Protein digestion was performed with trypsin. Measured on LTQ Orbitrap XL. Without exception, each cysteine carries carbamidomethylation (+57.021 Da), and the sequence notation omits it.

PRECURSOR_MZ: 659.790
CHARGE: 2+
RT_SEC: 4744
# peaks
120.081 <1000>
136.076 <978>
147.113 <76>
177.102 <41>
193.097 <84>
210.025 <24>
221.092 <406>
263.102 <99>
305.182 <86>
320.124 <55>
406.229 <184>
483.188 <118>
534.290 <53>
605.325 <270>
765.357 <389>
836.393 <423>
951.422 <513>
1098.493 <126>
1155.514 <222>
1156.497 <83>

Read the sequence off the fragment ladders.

Converting the precursor at m/z 659.790 (2+) to neutral mass gives 1317.565 Da.

y series, read from the C-terminus, starting from water plus a proton (19.018):
y1 147.113: +128.095 = K
y3 305.182: +158.069 = a mass that would fit A + S, or G + T
y4 406.229: +101.047 = T
y5 534.290: +128.061 = Q
y6 605.325: +71.035 = A
y7 765.357: +160.032 = C(+57.02)
y8 836.393: +71.036 = A
y9 951.422: +115.029 = D
y10 1098.493: +147.071 = F
y11 1155.514: +57.021 = G
Whole peptide (MH+) minus the last y ion: 163.06 = Y

b series read N-terminus first; origin at a proton (1.007):
b2 221.092: +220.085 = a mass that would fit G + Y
b4 483.188: +262.096 = a mass that would fit D + F, or M + M

Result: YGFDACAQT<158.069>K, incomplete where a mass is shown.

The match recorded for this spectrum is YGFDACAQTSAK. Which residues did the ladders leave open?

158.069: SA, 158.069 by calculation
The peptide's calculated mass is 1317.566 Da.

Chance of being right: 99%
Fragment matches:
120.08,immonium F
136.08,immonium Y
147.11,y1
193.10,a2
221.09,b2
263.10,FD internal
305.18,y3
320.12,GFD internal
406.23,y4
483.19,b4
534.29,y5
605.33,y6
765.36,y7
836.39,y8
951.42,y9
1098.49,y10
1155.51,y11